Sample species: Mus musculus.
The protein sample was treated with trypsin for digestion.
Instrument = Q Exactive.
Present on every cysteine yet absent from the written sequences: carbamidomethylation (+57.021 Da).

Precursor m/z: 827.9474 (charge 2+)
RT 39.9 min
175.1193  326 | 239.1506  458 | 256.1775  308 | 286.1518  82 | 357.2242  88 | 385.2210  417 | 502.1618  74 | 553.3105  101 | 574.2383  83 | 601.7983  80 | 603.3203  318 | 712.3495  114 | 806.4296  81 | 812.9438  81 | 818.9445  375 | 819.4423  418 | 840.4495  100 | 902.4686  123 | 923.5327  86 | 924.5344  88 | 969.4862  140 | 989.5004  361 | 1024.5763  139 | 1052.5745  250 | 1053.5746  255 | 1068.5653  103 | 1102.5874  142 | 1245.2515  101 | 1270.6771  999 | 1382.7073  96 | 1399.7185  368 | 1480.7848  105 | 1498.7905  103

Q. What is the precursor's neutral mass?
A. Applying (m/z − 1.00728) × 2 yields 1653.880 Da.

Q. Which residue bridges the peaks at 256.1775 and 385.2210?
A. Peak-to-peak difference 129.0435; matches glutamate (E), residue mass 129.0426.

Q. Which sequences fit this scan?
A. VREPAISAVEQTAQR [firm]

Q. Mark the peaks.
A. 175.12 y1, 603.32 y5, 902.47 y8, 989.50 y9, 1102.59 y10, 1270.68 y12, 1399.72 y13, 256.18 b2, 385.22 b3, 553.31 b5, 923.53 b9, 1052.57 b10, 1480.78 b14, 286.15 y2-NH3, 239.15 b2-NH3, 357.22 a3, 1024.58 a10, 818.94 p-H2O^2+, 819.44 p-NH3^2+, 924.53 b9 13C, 1053.57 b10 13C